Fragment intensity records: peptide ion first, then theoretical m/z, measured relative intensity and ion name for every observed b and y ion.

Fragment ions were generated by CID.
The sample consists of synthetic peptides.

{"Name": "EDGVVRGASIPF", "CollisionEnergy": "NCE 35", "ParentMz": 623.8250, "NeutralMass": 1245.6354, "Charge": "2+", "ms2": [[263.1390, 57, "y(2)"], [376.2231, 2, "y(3)"], [492.7591, 2, "b(10)++"], [541.2855, 5, "b(11)++"], [591.3137, 3, "y(6)"], [656.3362, 2, "b(6)"], [747.4148, 2, "y(7)"], [784.3948, 4, "b(8)"], [846.4832, 5, "y(8)"], [871.4268, 4, "b(9)"], [984.5109, 100, "b(10)"]]}

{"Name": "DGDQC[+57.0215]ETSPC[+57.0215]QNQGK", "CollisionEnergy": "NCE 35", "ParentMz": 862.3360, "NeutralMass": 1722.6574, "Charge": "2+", "ms2": [[332.1928, 1, "y(3)"], [416.1412, 7, "b(4)"], [446.2358, 9, "y(4)"], [576.1719, 7, "b(5)"], [705.2144, 16, "b(6)"], [718.7983, 4, "y(12)++"], [734.3250, 7, "y(6)"], [776.3118, 4, "y(13)++"], [804.8225, 7, "y(14)++"], [806.2621, 23, "b(7)"], [831.3777, 100, "y(7)"], [893.2941, 22, "b(8)"], [918.4098, 42, "y(8)"], [990.3469, 1, "b(9)"], [1019.4575, 23, "y(9)"], [1148.5001, 19, "y(10)"], [1150.3776, 3, "b(10)"], [1278.4362, 23, "b(11)"], [1308.5308, 13, "y(11)"], [1392.4791, 3, "b(12)"], [1520.5376, 12, "b(13)"]]}

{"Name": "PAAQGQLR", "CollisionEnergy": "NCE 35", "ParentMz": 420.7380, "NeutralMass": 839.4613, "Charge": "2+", "ms2": [[169.0972, 31, "b(2)"], [175.1190, 9, "y(1)"], [240.1343, 18, "b(3)"], [288.2030, 8, "y(2)"], [301.1745, 3, "y(5)++"], [336.6930, 3, "y(6)++"], [368.1928, 22, "b(4)"], [372.2116, 11, "y(7)++"], [416.2616, 5, "y(3)"], [473.2831, 51, "y(4)"], [553.2729, 4, "b(6)"], [601.3416, 37, "y(5)"], [666.3569, 4, "b(7)"], [672.3787, 100, "y(6)"], [743.4158, 33, "y(7)"]]}

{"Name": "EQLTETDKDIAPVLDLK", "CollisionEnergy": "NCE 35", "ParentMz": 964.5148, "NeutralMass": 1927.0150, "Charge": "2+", "ms2": [[375.2238, 10, "y(3)"], [472.2402, 2, "b(4)"], [488.3079, 17, "y(4)"], [556.3397, 2, "y(10)++"], [587.3763, 4, "y(5)"], [601.2828, 4, "b(5)"], [613.8531, 2, "y(11)++"], [664.3770, 4, "y(12)++"], [671.3303, 4, "b(12)++"], [684.4291, 100, "y(6)"], [702.3304, 4, "b(6)"], [720.8644, 4, "b(13)++"], [728.8983, 4, "y(13)++"], [755.4662, 56, "y(7)"], [779.4222, 17, "y(14)++"], [817.3574, 8, "b(7)"], [834.9200, 4, "b(15)++"], [835.9642, 33, "y(15)++"], [868.5502, 40, "y(8)"], [891.4620, 15, "b(16)++"], [899.9935, 15, "y(16)++"], [945.4524, 8, "b(8)"], [983.5771, 31, "y(9)"], [1060.4794, 25, "b(9)"], [1111.6721, 44, "y(10)"], [1173.5634, 31, "b(10)"], [1226.6991, 46, "y(11)"], [1244.6005, 58, "b(11)"], [1327.7467, 31, "y(12)"], [1440.7217, 10, "b(13)"], [1456.7893, 12, "y(13)"], [1553.8058, 8, "b(14)"], [1557.8370, 10, "y(14)"], [1668.8326, 40, "b(15)"], [1670.9211, 6, "y(15)"], [1781.9167, 4, "b(16)"]]}

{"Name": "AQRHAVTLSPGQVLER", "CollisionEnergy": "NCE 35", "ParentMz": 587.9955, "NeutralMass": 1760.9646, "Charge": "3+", "ms2": [[175.1190, 2, "y(1)"], [282.6537, 5, "b(5)++"], [304.1616, 2, "y(2)"], [332.1879, 14, "b(6)++"], [382.7117, 17, "b(7)++"], [399.7271, 46, "y(7)++"], [417.2456, 9, "y(3)"], [439.2538, 39, "b(8)++"], [443.2431, 16, "y(8)++"], [482.7698, 100, "b(9)++"], [493.2630, 3, "b(4)"], [499.7851, 2, "y(9)++"], [516.3140, 7, "y(4)"], [531.2961, 8, "b(10)++"], [550.3090, 4, "y(10)++"], [559.8069, 7, "b(11)++"], [564.3001, 7, "b(5)"], [623.8362, 5, "b(12)++"], [644.3726, 3, "y(5)"], [663.3685, 8, "b(6)"], [673.3704, 7, "b(13)++"], [701.3940, 12, "y(6)"], [703.8912, 1, "y(13)++"], [729.9124, 7, "b(14)++"], [764.4162, 5, "b(7)"], [781.9417, 4, "y(14)++"], [794.4337, 7, "b(15)++"], [798.4468, 83, "y(7)"], [877.5002, 9, "b(8)"], [885.4789, 27, "y(8)"], [964.5323, 16, "b(9)"], [998.5629, 5, "y(9)"], [1099.6106, 5, "y(10)"]]}

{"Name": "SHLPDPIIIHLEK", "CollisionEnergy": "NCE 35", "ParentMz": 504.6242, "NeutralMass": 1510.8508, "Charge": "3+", "ms2": [[195.1234, 1, "y(3)++"], [225.0982, 18, "b(2)"], [263.6528, 1, "y(4)++"], [276.1554, 1, "y(2)"], [320.1949, 9, "y(5)++"], [324.1610, 8, "b(6)++"], [338.1823, 30, "b(3)"], [376.7369, 16, "y(6)++"], [380.7030, 10, "b(7)++"], [389.2395, 5, "y(3)"], [437.2451, 10, "b(8)++"], [481.8053, 100, "y(8)++"], [493.7871, 2, "b(9)++"], [526.2984, 14, "y(4)"], [539.3188, 3, "y(9)++"], [550.2620, 37, "b(5)"], [562.3166, 4, "b(10)++"], [587.8452, 28, "y(10)++"], [618.8586, 6, "b(11)++"], [639.3824, 29, "y(5)"], [644.3872, 33, "y(11)++"], [647.3148, 19, "b(6)"], [683.3799, 12, "b(12)++"], [752.4665, 47, "y(6)"], [760.3988, 20, "b(7)"], [865.5505, 2, "y(7)"], [873.4828, 6, "b(8)"], [962.6033, 6, "y(8)"]]}

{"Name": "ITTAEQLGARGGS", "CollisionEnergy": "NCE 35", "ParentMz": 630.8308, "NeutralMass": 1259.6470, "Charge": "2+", "ms2": [[215.1390, 5, "b(2)"], [220.0928, 2, "y(3)"], [376.1939, 35, "y(4)"], [387.2238, 4, "b(4)"], [437.7225, 1, "y(9)++"], [447.2310, 25, "y(5)"], [504.2525, 100, "y(6)"], [516.2664, 9, "b(5)"], [521.2880, 27, "b(10)++"], [523.7649, 27, "y(11)++"], [549.7988, 24, "b(11)++"], [574.2888, 8, "y(12)++"], [578.3094, 61, "b(12)++"], [617.3365, 25, "y(7)"], [644.3250, 12, "b(6)"], [745.3951, 36, "y(8)"], [757.4091, 38, "b(7)"], [814.4305, 11, "b(8)"], [874.4377, 30, "y(9)"], [885.4677, 20, "b(9)"], [945.4749, 15, "y(10)"], [1041.5687, 33, "b(10)"], [1046.5225, 29, "y(11)"], [1098.5902, 2, "b(11)"], [1147.5702, 3, "y(12)"]]}

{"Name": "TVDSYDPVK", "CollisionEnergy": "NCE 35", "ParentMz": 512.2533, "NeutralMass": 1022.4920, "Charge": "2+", "ms2": [[201.1234, 20, "b(2)"], [316.1503, 3, "b(3)"], [343.2340, 4, "y(3)"], [403.1823, 2, "b(4)"], [458.2609, 2, "y(4)"], [621.3243, 3, "y(5)"], [681.2726, 4, "b(6)"], [708.3563, 7, "y(6)"], [823.3832, 100, "y(7)"], [877.3938, 2, "b(8)"]]}

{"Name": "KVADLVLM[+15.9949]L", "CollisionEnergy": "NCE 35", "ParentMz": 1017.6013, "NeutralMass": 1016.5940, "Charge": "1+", "ms2": [[392.2214, 7, "y(3)"], [414.2347, 11, "b(4)"], [491.2898, 2, "y(4)"], [527.3188, 16, "b(5)"], [604.3738, 10, "y(5)"], [626.3872, 70, "b(6)"], [719.4008, 2, "y(6)"], [739.4713, 100, "b(7)"], [790.4379, 3, "y(7)"], [886.5067, 57, "b(8)"], [889.5063, 3, "y(8)"]]}

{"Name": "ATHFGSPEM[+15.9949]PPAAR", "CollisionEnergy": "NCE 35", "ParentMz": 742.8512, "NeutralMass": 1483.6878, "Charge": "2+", "ms2": [[246.1561, 3, "y(2)"], [310.1510, 19, "b(3)"], [317.1932, 1, "y(3)"], [414.2459, 3, "y(4)"], [442.7184, 3, "y(8)++"], [457.2194, 23, "b(4)"], [486.2344, 5, "y(9)++"], [487.7055, 3, "b(9)++"], [511.2987, 44, "y(5)"], [514.2408, 12, "b(5)"], [536.2318, 1, "b(10)++"], [584.7582, 7, "b(11)++"], [588.2793, 4, "y(11)++"], [601.2729, 48, "b(6)"], [620.2768, 3, "b(12)++"], [655.7953, 5, "b(13)++"], [656.8088, 100, "y(12)++"], [658.3341, 19, "y(6)"], [698.3256, 15, "b(7)"], [707.3326, 12, "y(13)++"], [787.3767, 5, "y(7)"], [827.3682, 10, "b(8)"], [884.4294, 82, "y(8)"], [971.4615, 23, "y(9)"], [974.4036, 34, "b(9)"], [1028.4829, 84, "y(10)"], [1175.5514, 42, "y(11)"], [1239.5463, 3, "b(12)"], [1310.5834, 4, "b(13)"]]}